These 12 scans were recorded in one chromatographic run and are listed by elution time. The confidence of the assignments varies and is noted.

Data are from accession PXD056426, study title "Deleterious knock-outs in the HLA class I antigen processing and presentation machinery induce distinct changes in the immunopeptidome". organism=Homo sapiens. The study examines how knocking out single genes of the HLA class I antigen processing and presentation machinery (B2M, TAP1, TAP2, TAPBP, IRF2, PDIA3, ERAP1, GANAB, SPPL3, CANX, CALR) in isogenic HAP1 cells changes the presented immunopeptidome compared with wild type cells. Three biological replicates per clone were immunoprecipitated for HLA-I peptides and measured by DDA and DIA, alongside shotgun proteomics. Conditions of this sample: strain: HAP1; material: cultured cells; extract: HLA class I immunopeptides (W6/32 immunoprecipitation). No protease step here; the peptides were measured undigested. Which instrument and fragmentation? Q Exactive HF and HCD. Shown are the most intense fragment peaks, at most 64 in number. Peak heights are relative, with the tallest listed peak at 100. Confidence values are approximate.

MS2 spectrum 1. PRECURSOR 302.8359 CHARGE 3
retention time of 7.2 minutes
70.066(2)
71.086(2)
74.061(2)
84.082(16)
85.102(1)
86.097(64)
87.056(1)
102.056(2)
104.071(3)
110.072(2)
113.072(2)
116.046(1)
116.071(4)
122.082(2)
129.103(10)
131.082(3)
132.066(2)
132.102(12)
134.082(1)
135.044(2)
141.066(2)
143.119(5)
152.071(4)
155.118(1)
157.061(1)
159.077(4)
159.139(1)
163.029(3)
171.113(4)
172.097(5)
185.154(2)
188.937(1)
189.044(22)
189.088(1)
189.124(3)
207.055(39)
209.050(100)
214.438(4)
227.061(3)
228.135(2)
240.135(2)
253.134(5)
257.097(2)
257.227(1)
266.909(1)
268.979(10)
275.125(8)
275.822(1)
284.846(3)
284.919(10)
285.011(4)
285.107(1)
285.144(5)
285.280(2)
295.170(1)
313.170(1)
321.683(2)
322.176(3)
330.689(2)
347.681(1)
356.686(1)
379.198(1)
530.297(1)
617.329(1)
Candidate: KEKGSSASL
Conf.: likely
Lower-ranked matches: KKSASDASI - long shot
More than one peptide fits the precursor and some of the fragments.
Measured neutral mass: 905.486 Da
Assigned peaks for the first candidate: y1+ at 132.102; b5+ at 530.297; b6+ at 617.329; b2-H2O+ at 240.135; b8-H2O++ at 379.198; imm K-NH3 at 84.082; imm L/I at 86.097; imm E at 102.056

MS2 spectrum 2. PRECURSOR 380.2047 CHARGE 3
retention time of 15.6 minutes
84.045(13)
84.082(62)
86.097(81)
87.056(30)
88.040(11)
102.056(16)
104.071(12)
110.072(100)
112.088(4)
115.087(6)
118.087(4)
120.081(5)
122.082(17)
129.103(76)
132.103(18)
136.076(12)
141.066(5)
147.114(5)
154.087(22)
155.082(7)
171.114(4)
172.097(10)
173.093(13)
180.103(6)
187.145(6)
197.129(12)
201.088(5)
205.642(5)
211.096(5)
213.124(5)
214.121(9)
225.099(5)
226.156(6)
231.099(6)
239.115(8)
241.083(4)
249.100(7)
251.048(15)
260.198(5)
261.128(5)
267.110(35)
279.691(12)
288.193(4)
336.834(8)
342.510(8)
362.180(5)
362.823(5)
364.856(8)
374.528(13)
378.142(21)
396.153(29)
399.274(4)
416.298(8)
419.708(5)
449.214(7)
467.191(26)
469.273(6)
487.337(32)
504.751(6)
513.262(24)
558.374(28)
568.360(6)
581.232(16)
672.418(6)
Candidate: HEEANAARKL
Conf.: near certain
PTMs: none; Chemical formula: C47H79N17O16; Matched intensity: 61%; Protein: U4/U6 small nuclear ribonucleoprotein Prp3 (PRPF3, O43395); Measured neutral mass: 1137.592 Da
Assigned peaks: y1+ at 132.103; y2+ at 260.198; y3+ at 416.298; y4+ at 487.337; y5+ at 558.374; y5++ at 279.691; y6+ at 672.418; b2+ at 267.110; b3+ at 396.153; b4+ at 467.191; b5+ at 581.232; y3-NH3+ at 399.274; b2-H2O+ at 249.100; b3-H2O+ at 378.142; a2+ at 239.115; precursor-NH3+++ at 374.528; int(EA-CO) at 173.093; int(EA) at 201.088; imm E-H2O at 84.045; imm K-NH3 at 84.082; imm L/I at 86.097; imm N at 87.056; imm E at 102.056; imm H at 110.072; imm R-NH3 at 112.088

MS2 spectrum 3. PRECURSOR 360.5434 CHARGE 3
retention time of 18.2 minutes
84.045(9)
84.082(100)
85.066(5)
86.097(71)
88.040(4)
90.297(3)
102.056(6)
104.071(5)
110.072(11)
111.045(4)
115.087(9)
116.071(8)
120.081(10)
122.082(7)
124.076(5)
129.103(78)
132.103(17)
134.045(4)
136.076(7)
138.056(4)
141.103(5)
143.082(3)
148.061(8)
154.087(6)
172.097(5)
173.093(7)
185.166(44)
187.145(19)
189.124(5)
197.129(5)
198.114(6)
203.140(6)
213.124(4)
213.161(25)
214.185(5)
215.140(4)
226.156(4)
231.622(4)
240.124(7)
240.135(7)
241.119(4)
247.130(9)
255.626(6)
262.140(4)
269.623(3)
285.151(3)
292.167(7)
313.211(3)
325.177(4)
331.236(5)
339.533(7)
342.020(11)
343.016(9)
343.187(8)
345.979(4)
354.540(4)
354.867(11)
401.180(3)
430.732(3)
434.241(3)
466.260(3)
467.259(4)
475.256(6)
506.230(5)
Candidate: KEEKAYKAL
Conf.: very likely
PTMs: none; Chemical formula: C49H82N12O15; Matched intensity: 38%; Protein: Serine beta-lactamase-like protein LACTB, mitochondrial (LACTB, P83111); Measured neutral mass: 1078.608 Da
Assigned peaks: y1+ at 132.103; y2+ at 203.140; y3+ at 331.236; y8-H2O++ at 467.259; b2-H2O+ at 240.135; b2-NH3+ at 241.119; b5-NH3++ at 285.151; b7-NH3++ at 430.732; precursor-H2O+++ at 354.540; precursor-NH3+++ at 354.867; int(AYKA) at 434.241; imm E-H2O at 84.045; imm K-NH3 at 84.082; imm L/I at 86.097; imm E at 102.056; imm Y at 136.076

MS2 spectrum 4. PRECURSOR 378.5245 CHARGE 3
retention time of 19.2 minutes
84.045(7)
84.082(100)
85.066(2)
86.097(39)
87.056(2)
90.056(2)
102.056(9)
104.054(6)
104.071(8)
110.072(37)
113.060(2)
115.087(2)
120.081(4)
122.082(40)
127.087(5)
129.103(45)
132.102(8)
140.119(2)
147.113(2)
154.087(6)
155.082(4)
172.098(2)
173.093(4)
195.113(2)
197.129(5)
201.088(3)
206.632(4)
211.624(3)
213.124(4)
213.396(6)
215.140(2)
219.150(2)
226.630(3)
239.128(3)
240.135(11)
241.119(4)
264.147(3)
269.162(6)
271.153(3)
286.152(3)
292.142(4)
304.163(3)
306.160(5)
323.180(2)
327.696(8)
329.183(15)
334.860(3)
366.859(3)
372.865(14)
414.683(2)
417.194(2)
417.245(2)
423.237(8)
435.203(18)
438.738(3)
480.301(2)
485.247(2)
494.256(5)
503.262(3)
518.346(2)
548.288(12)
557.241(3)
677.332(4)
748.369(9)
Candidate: KEAMNHPGHL
Conf.: very likely
PTMs: none; Chemical formula: C48H76N16O14S; Matched intensity: 48%; Protein: Dihydrofolate reductase (DHFR, P00374); Measured neutral mass: 1132.552 Da
Assigned peaks: y1+ at 132.102; y2+ at 269.162; y4+ at 423.237; b3+ at 329.183; b2-H2O+ at 240.135; b2-NH3+ at 241.119; b5-NH3+ at 557.241; int(HPG) at 292.142; imm E-H2O at 84.045; imm K-NH3 at 84.082; imm L/I at 86.097; imm N at 87.056; imm E at 102.056; imm M at 104.054; imm H at 110.072
Likely interfering peptide: KEKAEIERM (3+, m/z 378.54): y2+ at 306.160; y3+ at 435.203; y4+ at 548.288; y5+ at 677.332; y6+ at 748.369

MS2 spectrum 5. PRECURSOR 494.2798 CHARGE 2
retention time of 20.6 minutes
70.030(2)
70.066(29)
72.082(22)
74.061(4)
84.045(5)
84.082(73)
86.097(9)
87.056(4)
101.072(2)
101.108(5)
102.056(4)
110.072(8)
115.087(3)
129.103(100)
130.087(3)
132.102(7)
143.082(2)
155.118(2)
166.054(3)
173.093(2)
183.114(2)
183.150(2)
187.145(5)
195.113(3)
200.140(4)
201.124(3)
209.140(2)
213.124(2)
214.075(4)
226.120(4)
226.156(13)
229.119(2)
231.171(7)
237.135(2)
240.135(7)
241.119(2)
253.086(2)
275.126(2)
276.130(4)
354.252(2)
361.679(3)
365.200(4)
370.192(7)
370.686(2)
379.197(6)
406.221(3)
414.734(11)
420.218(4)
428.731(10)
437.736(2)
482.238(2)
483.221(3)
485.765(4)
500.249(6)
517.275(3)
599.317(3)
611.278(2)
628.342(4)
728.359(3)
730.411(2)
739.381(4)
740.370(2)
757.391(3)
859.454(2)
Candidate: KEGANKEVL
Conf.: near certain
PTMs: none; Chemical formula: C42H74N12O15; Matched intensity: 44%; Protein: Beta-arrestin-2 (ARRB2, P32121); Measured neutral mass: 986.545 Da
Assigned peaks: y1+ at 132.102; y2+ at 231.171; y7+ at 730.411; y8+ at 859.454; b5+ at 500.249; b6+ at 628.342; b7+ at 757.391; b7++ at 379.197; b8++ at 428.731; b2-H2O+ at 240.135; b2-NH3+ at 241.119; b5-H2O+ at 482.238; b5-NH3+ at 483.221; b7-H2O+ at 739.381; b7-H2O++ at 370.192; b7-NH3++ at 370.686; b8-NH3++ at 420.218; a1+ at 101.108; precursor-NH3++ at 485.765; imm V at 72.082; imm E-H2O at 84.045; imm K-NH3 at 84.082; imm L/I at 86.097; imm N at 87.056; imm E at 102.056

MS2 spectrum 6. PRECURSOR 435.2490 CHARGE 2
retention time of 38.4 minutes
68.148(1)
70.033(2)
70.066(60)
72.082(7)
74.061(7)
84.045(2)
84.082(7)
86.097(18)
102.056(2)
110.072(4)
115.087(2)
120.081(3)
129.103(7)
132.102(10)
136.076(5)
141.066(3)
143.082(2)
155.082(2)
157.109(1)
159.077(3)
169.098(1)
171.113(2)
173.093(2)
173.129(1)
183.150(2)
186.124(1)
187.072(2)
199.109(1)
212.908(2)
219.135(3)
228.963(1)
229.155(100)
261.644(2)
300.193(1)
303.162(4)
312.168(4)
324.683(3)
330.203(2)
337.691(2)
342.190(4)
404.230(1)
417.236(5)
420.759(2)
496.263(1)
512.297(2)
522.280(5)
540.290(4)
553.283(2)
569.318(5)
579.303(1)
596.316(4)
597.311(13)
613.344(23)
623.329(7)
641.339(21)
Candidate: RAGGPTTPL
Conf.: near certain
PTMs: none; Chemical formula: C37H64N12O12; Matched intensity: 71%; Protein: Lamin-B1 (LMNB1, P20700); Measured neutral mass: 868.483 Da
Assigned peaks: y1+ at 132.102; y2+ at 229.155; y3+ at 330.203; b4+ at 342.190; b6+ at 540.290; b7+ at 641.339; b6-H2O+ at 522.280; b6-H2O++ at 261.644; b7-H2O+ at 623.329; b7-H2O++ at 312.168; a6+ at 512.297; a7+ at 613.344; int(GP) at 155.082; int(PT-CO) at 171.113; int(PT) at 199.109; imm P at 70.066; imm T at 74.061; imm L/I at 86.097

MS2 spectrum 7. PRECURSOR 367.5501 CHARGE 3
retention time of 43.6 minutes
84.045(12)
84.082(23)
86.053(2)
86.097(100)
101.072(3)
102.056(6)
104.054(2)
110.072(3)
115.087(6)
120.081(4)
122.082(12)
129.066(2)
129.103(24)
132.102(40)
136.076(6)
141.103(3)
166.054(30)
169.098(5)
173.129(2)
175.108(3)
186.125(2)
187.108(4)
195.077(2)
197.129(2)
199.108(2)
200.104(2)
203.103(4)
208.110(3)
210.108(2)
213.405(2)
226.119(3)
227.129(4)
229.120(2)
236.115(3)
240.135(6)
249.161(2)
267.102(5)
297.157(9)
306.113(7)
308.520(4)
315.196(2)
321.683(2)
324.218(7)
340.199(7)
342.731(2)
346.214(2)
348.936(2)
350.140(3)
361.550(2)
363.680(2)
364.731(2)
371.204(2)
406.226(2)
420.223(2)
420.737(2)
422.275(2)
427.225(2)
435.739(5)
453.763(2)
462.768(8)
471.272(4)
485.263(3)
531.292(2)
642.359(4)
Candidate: KEAQGKIDVL
Conf.: very likely
PTMs: none; Chemical formula: C48H85N13O16; Matched intensity: 47%; Protein: Rab-3A-interacting protein (RAB3IP, Q96QF0); Measured neutral mass: 1099.628 Da
Assigned peaks: y1+ at 132.102; b6+ at 642.359; b6++ at 321.683; b8++ at 435.739; b2-H2O+ at 240.135; b8-NH3++ at 427.225; imm E-H2O at 84.045; imm K-NH3 at 84.082; imm L/I at 86.097; imm Q at 101.072; imm E at 102.056

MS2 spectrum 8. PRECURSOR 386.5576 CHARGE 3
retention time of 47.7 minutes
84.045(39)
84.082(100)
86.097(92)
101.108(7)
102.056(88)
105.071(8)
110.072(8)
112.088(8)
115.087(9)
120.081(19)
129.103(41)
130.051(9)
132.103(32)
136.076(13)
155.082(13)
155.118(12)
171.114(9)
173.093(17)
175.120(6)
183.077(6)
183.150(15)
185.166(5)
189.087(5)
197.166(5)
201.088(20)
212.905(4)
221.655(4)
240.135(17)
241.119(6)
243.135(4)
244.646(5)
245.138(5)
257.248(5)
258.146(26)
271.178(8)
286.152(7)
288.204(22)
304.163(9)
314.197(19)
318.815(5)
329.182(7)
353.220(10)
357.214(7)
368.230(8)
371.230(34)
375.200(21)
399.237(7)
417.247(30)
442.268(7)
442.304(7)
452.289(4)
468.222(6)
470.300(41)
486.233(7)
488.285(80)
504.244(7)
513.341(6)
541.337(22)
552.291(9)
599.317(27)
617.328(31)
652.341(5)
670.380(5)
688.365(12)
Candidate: KEIVAEAERL
Conf.: near certain
PTMs: none; Chemical formula: C50H88N14O17; Matched intensity: 74%; Protein: Eukaryotic translation initiation factor 5 (EIF5, P55010); Measured neutral mass: 1156.651 Da
Assigned peaks: y1+ at 132.103; y2+ at 288.204; y3+ at 417.247; y4+ at 488.285; y4++ at 244.646; y5+ at 617.328; y6+ at 688.365; b2+ at 258.146; b3+ at 371.230; b4+ at 470.300; b5+ at 541.337; b6+ at 670.380; y2-NH3+ at 271.178; y3-H2O+ at 399.237; y5-H2O+ at 599.317; b2-H2O+ at 240.135; b2-NH3+ at 241.119; b3-H2O+ at 353.220; b4-H2O+ at 452.289; a1+ at 101.108; a4+ at 442.304; a5+ at 513.341; int(VA) at 171.114; int(AE-CO) at 173.093; int(AE-H2O) at 183.077; int(AE) at 201.088; int(EI) at 243.135; int(ER) at 286.152; int(EAER) at 486.233; imm E-H2O at 84.045; imm K-NH3 at 84.082; imm L/I at 86.097; imm E at 102.056; imm R-NH3 at 112.088

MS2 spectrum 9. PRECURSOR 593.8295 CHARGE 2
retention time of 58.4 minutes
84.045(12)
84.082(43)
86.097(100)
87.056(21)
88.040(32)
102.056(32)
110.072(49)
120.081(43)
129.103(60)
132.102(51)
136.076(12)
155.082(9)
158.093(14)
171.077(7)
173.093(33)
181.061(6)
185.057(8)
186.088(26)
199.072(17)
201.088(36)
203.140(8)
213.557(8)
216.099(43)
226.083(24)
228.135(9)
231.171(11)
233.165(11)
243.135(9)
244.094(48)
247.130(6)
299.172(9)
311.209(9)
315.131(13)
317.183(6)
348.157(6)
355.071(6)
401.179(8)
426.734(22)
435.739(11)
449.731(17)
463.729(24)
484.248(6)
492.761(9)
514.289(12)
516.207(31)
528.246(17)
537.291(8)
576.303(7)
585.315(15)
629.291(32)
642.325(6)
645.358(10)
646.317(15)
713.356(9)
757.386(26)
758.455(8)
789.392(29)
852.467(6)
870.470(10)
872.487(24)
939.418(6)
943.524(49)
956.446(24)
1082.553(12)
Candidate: REDDIKINAL
Conf.: near certain
PTMs: none; Chemical formula: C50H87N15O18; Matched intensity: 38%; Protein: DBF4-type zinc finger-containing protein 2 (ZDBF2, Q9HCK1); Measured neutral mass: 1185.644 Da
Assigned peaks: y1+ at 132.102; y2+ at 203.140; y3+ at 317.183; b3+ at 401.179; b4+ at 516.207; b5+ at 629.291; b6+ at 757.386; b7+ at 870.470; b7++ at 435.739; b8++ at 492.761; y3-H2O+ at 299.172; b7-H2O+ at 852.467; b7-H2O++ at 426.734; b8-NH3++ at 484.248; precursor-NH3++ at 585.315; imm E-H2O at 84.045; imm K-NH3 at 84.082; imm L/I at 86.097; imm N at 87.056; imm D at 88.040; imm E at 102.056
Likely interfering peptide: NEANLREEVL (2+, m/z 593.81): y2+ at 231.171; b2+ at 244.094; b3+ at 315.131; y5+ at 645.358; y7+ at 872.487; y8+ at 943.524; b8+ at 956.446

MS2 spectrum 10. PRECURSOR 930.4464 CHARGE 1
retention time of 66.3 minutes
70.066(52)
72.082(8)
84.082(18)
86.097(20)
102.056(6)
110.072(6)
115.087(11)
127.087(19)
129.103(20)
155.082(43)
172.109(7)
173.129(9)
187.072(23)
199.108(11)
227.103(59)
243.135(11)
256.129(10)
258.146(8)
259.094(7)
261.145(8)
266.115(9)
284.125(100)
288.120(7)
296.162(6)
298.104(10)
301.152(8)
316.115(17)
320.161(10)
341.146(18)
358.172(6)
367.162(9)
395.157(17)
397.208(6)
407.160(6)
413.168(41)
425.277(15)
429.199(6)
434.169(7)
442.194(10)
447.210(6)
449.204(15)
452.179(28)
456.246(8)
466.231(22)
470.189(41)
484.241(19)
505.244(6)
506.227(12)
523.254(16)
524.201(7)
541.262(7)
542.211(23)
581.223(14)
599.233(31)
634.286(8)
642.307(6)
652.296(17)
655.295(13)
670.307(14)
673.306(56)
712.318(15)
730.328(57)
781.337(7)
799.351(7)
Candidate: SLGPEGEEL
Conf.: near certain
PTMs: none; Chemical formula: C39H63N9O17; Matched intensity: 55%; Protein: Calcineurin-binding protein cabin-1 (CABIN1, Q9Y6J0); Measured neutral mass: 929.439 Da
Assigned peaks: y2+ at 261.145; y4+ at 447.210; y6+ at 673.306; y7+ at 730.328; b3+ at 258.146; b5+ at 484.241; b6+ at 541.262; b7+ at 670.307; b8+ at 799.351; y2-H2O+ at 243.135; y4-H2O+ at 429.199; y6-H2O+ at 655.295; y7-H2O+ at 712.318; b5-H2O+ at 466.231; b6-H2O+ at 523.254; b7-H2O+ at 652.296; b8-H2O+ at 781.337; a2+ at 173.129; a5+ at 456.246; a7+ at 642.307; int(GPE-H2O) at 266.115; int(GPE) at 284.125; int(EGE-H2O) at 298.104; int(EGE) at 316.115; int(GPEG) at 341.146; int(LGPE) at 397.208; int(PEGE) at 413.168; int(PEGEE) at 542.211; imm P at 70.066; imm L/I at 86.097; imm E at 102.056

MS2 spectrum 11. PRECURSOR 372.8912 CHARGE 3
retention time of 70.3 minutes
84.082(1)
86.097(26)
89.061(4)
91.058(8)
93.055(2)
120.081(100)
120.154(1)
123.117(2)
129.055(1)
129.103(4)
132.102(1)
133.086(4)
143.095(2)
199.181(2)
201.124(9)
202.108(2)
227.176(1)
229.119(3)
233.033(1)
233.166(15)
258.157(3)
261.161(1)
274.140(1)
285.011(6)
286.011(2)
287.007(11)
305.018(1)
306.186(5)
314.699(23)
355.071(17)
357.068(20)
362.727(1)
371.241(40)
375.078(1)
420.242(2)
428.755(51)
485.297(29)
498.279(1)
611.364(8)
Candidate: FLDIPRSRL
Conf.: near certain
PTMs: none; Chemical formula: C51H85N15O13; Matched intensity: 76%; Measured neutral mass: 1115.652 Da
Assigned peaks: y1+ at 132.102; y5++ at 314.699; y6++ at 371.241; y7++ at 428.755; y8++ at 485.297; b2+ at 261.161; y5-NH3+ at 611.364; y5-NH3++ at 306.186; y6-NH3++ at 362.727; y7-NH3++ at 420.242; a2+ at 233.166; int(LD-CO) at 201.124; int(LD) at 229.119; imm L/I at 86.097; imm F at 120.081

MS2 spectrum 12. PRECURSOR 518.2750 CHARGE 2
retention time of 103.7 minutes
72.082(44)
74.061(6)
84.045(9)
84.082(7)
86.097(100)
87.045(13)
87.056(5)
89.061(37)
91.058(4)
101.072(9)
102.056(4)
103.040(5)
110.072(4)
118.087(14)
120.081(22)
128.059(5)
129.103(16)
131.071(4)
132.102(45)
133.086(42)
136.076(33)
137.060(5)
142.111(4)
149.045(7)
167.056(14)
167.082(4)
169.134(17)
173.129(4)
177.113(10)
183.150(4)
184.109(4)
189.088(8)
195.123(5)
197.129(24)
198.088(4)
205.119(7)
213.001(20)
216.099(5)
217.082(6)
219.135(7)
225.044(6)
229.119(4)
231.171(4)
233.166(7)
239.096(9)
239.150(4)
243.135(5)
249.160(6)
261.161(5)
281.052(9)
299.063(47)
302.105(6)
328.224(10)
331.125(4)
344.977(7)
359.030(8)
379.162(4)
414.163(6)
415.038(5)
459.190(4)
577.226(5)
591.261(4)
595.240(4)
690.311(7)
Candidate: SENTYLPVL
Conf.: near certain
PTMs: none; Chemical formula: C47H74N10O16; Matched intensity: 39%; Protein: Ubiquitin-protein ligase E3C (UBE3C, Q15386); Measured neutral mass: 1034.535 Da
Assigned peaks: y1+ at 132.102; y2+ at 231.171; y3+ at 328.224; b2+ at 217.082; b3+ at 331.125; b5+ at 595.240; b4-H2O+ at 414.163; b5-H2O+ at 577.226; b6-H2O+ at 690.311; a2+ at 189.088; int(NTY) at 379.162; imm V at 72.082; imm T at 74.061; imm E-H2O at 84.045; imm L/I at 86.097; imm N at 87.056; imm E at 102.056; imm Y at 136.076